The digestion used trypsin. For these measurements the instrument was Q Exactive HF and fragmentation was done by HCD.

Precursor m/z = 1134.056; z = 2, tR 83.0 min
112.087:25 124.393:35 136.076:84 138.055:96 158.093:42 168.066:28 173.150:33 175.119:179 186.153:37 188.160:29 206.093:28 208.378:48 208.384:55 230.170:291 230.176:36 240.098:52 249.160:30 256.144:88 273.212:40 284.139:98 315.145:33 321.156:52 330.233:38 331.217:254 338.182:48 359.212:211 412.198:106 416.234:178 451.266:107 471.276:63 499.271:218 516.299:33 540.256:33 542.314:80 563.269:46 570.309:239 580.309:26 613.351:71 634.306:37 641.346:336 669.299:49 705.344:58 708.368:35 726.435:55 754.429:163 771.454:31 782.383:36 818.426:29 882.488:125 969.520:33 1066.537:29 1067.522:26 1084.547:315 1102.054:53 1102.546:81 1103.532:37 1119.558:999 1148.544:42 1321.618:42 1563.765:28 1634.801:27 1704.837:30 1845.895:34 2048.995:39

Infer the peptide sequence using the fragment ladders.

Charge 2+ and m/z 1134.056 put the neutral mass of the precursor at 2266.097 Da.

y series, C-terminal end first, starting from the mass of water plus a proton (19.018):
y1 175.119: +156.101 = R
y2 338.182: +163.063 = Y
y3 451.266: +113.084 = L/I
y4 580.309: +129.043 = E
y5 708.368: +128.059 = Q
y 1119.558: +411.190 = a gap that this step does not resolve
y 1321.618: +202.060 = possibly A + M, or D + S (order not shown)
y 1704.837: +383.219 = a gap that this step does not resolve
Between the last y ion and the whole peptide (MH+): 562.27 = possibly M(+15.99) + W, after taking off the terminal +229.16 (order not shown)

Beginning at a proton (1.007), read the b ions from the N-terminus:
b1 359.212: +358.205 = E with the terminal +229.16
b2 416.234: +57.022 = G
b3 563.269: +147.035 = M(+15.99)
b4 634.306: +71.037 = A
b5 705.344: +71.038 = A
b6 818.426: +113.082 = L/I
b 1148.544: +330.118 = a gap that this step does not resolve

From b 818.426, y 1321.618 and the neutral mass: 128.07 = Q

That gives [+229.1629]-EGM[+15.9949]AALQ<202.060><411.190>QELYR; these steps do not settle the rest. L stands for leucine or isoleucine, which have the same mass.

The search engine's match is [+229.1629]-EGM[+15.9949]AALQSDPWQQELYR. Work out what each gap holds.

202.060 Da is SD, whose residues add up to 202.059.
411.190 Da is PWQ, whose residues add up to 411.191.
Peptide mass: 2266.089 Da (calculated).

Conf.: 0.99
Fragment matches: 112.087 [immonium R-NH3] | 136.076 [immonium Y] | 158.093 [y1-NH3+] | 175.119 [y1+] | 230.170 [intact tag] | 256.144 [int PW-CO] | 284.139 [int PW] | 315.145 [int WQ] | 321.156 [y2-NH3+] | 331.217 [a1+] | 338.182 [y2+] | 359.212 [b1+] | 412.198 [int PWQ] | 416.234 [b2+] | 451.266 [y3+] | 499.271 [b3-CH4SO+] | 540.256 [int PWQQ] | 563.269 [b3+] | 570.309 [b4-CH4SO+] | 580.309 [y4+] | 634.306 [b4+] | 641.346 [b5-CH4SO+] | 669.299 [int PWQQE] | 705.344 [b5+] | 708.368 [y5+] | 754.429 [b6-CH4SO+] | 782.383 [int PWQQEL] | 818.426 [b6+] | 882.488 [b7-CH4SO+] | 969.520 [b8-CH4SO+] | 1084.547 [b9-CH4SO+] | 1102.054 [prec-CH4SO++] | 1102.546 [prec-CH4SO++ isotope] | 1119.558 [y8+] | 1148.544 [b9+] | 1321.618 [y10+] | 1704.837 [y14+]